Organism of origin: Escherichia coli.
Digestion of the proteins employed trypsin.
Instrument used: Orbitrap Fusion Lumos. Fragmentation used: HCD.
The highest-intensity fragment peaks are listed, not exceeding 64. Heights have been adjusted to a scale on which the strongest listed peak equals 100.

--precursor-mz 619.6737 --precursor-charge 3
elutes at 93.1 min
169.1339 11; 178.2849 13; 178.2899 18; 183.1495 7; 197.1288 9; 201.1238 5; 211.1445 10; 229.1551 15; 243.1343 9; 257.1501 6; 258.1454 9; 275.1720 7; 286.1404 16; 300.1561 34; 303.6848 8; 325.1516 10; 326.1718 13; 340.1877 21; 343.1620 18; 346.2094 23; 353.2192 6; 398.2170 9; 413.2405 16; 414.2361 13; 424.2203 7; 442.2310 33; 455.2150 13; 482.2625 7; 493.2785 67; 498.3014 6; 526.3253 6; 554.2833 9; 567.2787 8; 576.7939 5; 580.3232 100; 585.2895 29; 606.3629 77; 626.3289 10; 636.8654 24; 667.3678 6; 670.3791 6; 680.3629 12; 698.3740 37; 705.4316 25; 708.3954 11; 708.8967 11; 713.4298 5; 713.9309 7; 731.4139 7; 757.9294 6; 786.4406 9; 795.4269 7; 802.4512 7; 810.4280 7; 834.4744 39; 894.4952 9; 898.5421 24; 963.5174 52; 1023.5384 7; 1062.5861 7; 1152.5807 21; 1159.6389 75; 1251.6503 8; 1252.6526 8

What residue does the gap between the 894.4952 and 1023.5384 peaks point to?
The spacing comes out at 129.0432. That corresponds to glutamate (E), residue mass 129.0426.

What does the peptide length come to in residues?
A total of 17 residues.

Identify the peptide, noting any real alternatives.
GDLGVE(me)IPVEEVIFAQK
Confidence: fairly confident, 90%

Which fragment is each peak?
275.17 (y(2)), 346.21 (y(3)), 493.28 (y(4)), 606.36 (y(5)), 303.68 (y(5)++), 705.43 (y(6)), 353.22 (y(6)++), 834.47 (y(7)), 963.52 (y(8)), 482.26 (y(8)++), 1062.59 (y(9)), 1159.64 (y(10)), 580.32 (y(10)++), 636.87 (y(11)++), 708.40 (y(12)++), 757.93 (y(13)++), 786.44 (y(14)++), 286.14 (b(3)), 343.16 (b(4)), 442.23 (b(5)), 585.29 (b(6)), 698.37 (b(7)), 795.43 (b(8)), 894.50 (b(9)), 1023.54 (b(10)), 1152.58 (b(11)), 1251.65 (b(12)), 325.15 (b(4)-H2O), 424.22 (b(5)-H2O), 567.28 (b(6)-H2O), 680.36 (b(7)-H2O), 258.15 (a(3)), 414.24 (a(5)), 670.38 (a(7)), 169.13 (internal PV-CO), 183.15 (internal IP-CO), 197.13 (internal PV), 211.14 (internal IP), 229.16 (internal E(me)I-CO), 243.13 (internal VE(me)), 257.15 (internal E(me)I), 300.16 (internal GVE(me)), 326.17 (internal PVE), 413.24 (internal LGVE(me)), 455.22 (internal PVEE), 554.28 (internal PVEEV), 667.37 (internal PVEEVI), 708.90 (y(12)++ M+1), 1252.65 (b(12) M+1)

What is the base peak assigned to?
The peak at m/z 580.3232 is the ion y(10)++, which here means the last 10 residues (PVEEVIFAQK), charge 2+.

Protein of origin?
Pyruvate kinase I (pykF, P0AD62), residues 245 to 261.

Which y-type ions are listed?
y2, y3, y4, y5, y6, y7, y8, y9, y10, y11, y12, y13 and y14.